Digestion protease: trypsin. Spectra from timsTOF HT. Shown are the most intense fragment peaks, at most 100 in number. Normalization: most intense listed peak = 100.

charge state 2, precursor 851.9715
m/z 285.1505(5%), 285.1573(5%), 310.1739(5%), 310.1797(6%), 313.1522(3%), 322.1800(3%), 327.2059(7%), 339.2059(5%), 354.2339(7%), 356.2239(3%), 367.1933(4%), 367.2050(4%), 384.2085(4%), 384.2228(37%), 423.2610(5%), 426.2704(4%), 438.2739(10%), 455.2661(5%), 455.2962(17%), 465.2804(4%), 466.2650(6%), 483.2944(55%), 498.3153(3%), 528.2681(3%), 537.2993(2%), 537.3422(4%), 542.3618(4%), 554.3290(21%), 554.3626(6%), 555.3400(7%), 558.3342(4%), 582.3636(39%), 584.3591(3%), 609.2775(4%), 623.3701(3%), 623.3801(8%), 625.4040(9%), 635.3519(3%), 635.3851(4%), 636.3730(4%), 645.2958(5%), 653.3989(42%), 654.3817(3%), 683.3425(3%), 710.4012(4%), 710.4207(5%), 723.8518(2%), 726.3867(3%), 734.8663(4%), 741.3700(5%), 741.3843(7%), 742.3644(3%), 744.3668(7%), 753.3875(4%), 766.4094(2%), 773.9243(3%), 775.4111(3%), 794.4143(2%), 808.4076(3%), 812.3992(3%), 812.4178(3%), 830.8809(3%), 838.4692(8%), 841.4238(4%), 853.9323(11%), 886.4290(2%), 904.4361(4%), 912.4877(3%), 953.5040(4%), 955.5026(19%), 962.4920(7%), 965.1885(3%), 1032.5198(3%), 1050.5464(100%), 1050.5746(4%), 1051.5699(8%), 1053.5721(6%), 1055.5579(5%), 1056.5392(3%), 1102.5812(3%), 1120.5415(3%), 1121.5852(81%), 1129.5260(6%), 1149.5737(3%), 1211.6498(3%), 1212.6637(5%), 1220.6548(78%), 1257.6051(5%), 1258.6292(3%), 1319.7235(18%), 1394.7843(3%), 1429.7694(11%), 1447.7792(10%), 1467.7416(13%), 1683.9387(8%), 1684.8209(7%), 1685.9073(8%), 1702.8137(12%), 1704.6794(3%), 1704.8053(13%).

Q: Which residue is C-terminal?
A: Lysine, written K.

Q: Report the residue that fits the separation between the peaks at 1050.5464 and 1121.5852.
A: Difference 71.0388, in line with alanine (A) (residue mass 71.0371).

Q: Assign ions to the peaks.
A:
y2 +YK: 310.1739
y3 +I: 423.2610
y5 +SL: 623.3801
y6 +S: 710.4012
y7 +Q: 838.4692
y8 +D: 953.5040
y9 +P: 1050.5464
y10 +A: 1121.5852
y11 +V: 1220.6548
y12 +V: 1319.7235
y13 +Q: 1447.7792
y14^2+ +V: 773.9243
b4: 384.2228
b5 +V: 483.2944
b6 +V: 582.3636
b7 +A: 653.3989
y13-18: 1429.7694
b4-17: 367.1933
b5-18: 465.2804
b5-17: 466.2650
b7-18: 635.3851
b7-17: 636.3730
a5: 455.2962
a6: 554.3626
a7: 625.4040
internal GVQ: 285.1573
internal VQV: 327.2059
internal VQVV: 426.2704

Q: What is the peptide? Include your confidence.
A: VGVQVVAPDQSSLIYK
Estimated confidence: almost certain, 99%